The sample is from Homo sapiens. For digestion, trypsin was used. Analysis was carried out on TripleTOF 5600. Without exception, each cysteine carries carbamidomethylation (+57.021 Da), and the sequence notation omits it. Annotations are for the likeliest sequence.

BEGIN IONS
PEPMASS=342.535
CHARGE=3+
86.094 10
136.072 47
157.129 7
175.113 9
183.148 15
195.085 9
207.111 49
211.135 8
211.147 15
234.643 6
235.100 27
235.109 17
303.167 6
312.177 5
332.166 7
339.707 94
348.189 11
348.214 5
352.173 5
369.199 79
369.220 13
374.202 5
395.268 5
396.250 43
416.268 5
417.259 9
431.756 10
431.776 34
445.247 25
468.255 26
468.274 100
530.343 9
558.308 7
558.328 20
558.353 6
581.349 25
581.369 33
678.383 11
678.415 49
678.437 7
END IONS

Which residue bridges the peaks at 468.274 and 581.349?
The two peaks differ by 113.075; this matches leucine or isoleucine (L/I), residue mass 113.084.

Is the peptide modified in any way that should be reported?
Modifications to report: none.

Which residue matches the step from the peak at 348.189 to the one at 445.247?
A gap of 97.058 fits proline (P), residue mass 97.053.

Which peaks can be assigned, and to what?
ion	m/z
y2 +HR	312.177
y3 +G	369.199
y4 +V	468.274
y5 +L	581.349
y6 +P	678.415
y6++	339.707
y7++ +L	396.250
b2 +YA	235.109
b3 +L	348.189
b4 +P	445.247
b5 +L	558.328
y3-NH3	352.173
a2	207.111
internal LP-CO	183.148
internal LP	211.147
internal ALPL	395.268
L/I immonium	86.094

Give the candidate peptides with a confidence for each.
YALPLVGHR (very strong, 99%)

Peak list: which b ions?
b2, b3, b4 and b5.